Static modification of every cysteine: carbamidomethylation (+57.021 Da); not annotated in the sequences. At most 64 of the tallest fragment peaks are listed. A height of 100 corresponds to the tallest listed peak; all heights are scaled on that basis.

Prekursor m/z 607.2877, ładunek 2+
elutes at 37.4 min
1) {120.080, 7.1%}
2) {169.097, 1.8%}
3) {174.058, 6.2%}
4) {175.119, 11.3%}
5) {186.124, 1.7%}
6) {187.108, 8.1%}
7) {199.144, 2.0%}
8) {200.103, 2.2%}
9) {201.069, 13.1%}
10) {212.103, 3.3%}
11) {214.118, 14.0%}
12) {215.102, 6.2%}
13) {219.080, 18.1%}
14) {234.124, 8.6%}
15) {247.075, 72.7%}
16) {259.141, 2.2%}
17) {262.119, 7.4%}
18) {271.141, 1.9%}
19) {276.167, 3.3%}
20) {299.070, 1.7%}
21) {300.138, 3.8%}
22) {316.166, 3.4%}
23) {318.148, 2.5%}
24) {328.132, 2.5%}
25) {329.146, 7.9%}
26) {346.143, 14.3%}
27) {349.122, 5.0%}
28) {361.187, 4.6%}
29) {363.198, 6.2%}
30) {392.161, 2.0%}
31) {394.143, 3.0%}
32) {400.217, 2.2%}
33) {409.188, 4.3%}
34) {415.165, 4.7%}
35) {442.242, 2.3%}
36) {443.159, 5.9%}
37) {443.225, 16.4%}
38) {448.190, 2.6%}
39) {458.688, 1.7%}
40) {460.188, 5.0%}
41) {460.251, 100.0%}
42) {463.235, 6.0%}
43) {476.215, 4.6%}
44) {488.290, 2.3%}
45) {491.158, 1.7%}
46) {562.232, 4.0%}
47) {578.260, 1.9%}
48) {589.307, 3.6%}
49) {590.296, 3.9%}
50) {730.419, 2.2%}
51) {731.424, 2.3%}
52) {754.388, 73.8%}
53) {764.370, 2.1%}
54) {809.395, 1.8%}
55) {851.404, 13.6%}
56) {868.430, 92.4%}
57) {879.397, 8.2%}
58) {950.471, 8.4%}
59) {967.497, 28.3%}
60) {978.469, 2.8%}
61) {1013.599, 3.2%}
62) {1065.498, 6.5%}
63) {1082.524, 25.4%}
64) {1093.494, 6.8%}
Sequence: MDVNFFPSTR (confidence 99%)
Calculated monoisotopic mass: 1212.5597 Da
Error: +0.9 ppm
Intensity explained: 85%
Cleavages seen: 8 of 9
Organism: Flavobacterium johnsoniae
Order taken from the database: none
Ion assignments:
| m/z | ion |
|---|---|
| 175.119 | y1 |
| 276.167 | y2 |
| 363.198 | y3 |
| 460.251 | y4 |
| 754.388 | y6 |
| 868.430 | y7 |
| 967.497 | y8 |
| 1082.524 | y9 |
| 247.075 | b2 |
| 346.143 | b3 |
| 460.188 | b4 |
| 259.141 | y2-NH3 |
| 442.242 | y4-H2O |
| 443.225 | y4-NH3 |
| 589.307 | y5-H2O |
| 590.296 | y5-NH3 |
| 851.404 | y7-NH3 |
| 950.471 | y8-NH3 |
| 1065.498 | y9-NH3 |
| 328.132 | b3-H2O |
| 443.159 | b4-NH3 |
| 219.080 | a2 |
| 318.148 | a3 |
| 186.124 | int. VN-CO |
| 187.108 | int. DV-CO |
| 214.118 | int. VN |
| 215.102 | int. DV |
| 234.124 | int. NF-CO |
| 262.119 | int. NF |
| 329.146 | int. DVN |
| 361.187 | int. VNF |
| 409.188 | int. NFF |
| 476.215 | int. DVNF |
| 120.080 | imm(F) |
Likely also present: AAGAVILEPIMK [z=2] - b3 200.103, b4 271.141, y4 488.290, y6 730.419, y9 1013.599

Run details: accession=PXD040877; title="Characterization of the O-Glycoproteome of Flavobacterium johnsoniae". The sample is from Flavobacterium johnsoniae UW101. The sample: strain: UW101; extract: SDS-PAGE gel bands, trypsin digest. Digestion of the proteins employed trypsin. Mass spectrometer used: Orbitrap Fusion Lumos.